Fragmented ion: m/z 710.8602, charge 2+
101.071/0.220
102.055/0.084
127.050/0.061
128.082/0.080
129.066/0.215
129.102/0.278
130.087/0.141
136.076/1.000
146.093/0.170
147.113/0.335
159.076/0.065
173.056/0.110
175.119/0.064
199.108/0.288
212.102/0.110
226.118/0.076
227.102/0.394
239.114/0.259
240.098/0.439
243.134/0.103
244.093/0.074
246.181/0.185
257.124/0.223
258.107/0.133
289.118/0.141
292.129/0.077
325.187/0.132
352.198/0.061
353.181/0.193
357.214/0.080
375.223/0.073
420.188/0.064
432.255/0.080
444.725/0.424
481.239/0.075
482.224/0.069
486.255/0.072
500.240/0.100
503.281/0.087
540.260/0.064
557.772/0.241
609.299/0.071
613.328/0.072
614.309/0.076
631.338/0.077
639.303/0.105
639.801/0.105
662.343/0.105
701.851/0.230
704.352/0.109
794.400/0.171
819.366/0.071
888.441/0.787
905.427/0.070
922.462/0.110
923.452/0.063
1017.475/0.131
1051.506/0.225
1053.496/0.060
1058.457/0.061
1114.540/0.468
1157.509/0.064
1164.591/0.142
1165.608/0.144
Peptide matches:
  QQIEQYQQEVK (high, 99%)
Mods: none; Theoretical neutral mass: 1419.6994 Da; Mass error: +4.5 ppm; Intensity explained: 52%; Bond coverage: 9 of 10; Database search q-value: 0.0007; Protein's organism: Chlorella vulgaris; Observed mass: 1419.706 Da
Peaks accounted for: 101.071 a1, 102.055 imm E, 129.102 y1-H2O, 130.087 y1-NH3, 136.076 imm Y, 147.113 y1, 239.114 b2-H2O, 240.098 b2-NH3, 243.134 IE internal, 246.181 y2, 257.124 b2, 258.107 EQ internal, 292.129 QY internal, 352.198 b3-H2O, 353.181 b3-NH3, 357.214 y3-H2O, 375.223 y3, 420.188 QYQ internal, 481.239 b4-H2O, 482.224 b4-NH3, 486.255 y4-NH3, 503.281 y4, 609.299 b5-H2O, 613.328 y5-H2O, 614.309 y5-NH3, 631.338 y5, 701.851 parent-H2O++, 794.400 y6, 905.427 y7-NH3, 922.462 y7, 1051.506 y8, 1157.509 b9-H2O, 1164.591 y9

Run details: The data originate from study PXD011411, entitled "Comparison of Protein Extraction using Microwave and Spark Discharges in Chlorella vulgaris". Source organism: Chlorella vulgaris. Recorded for this sample: material: whole cells; treatment: spark discharge; extract: pellet; time: directly processed. For digestion, trypsin was used. The measurements used Q Exactive as the mass spectrometer and HCD for fragmentation.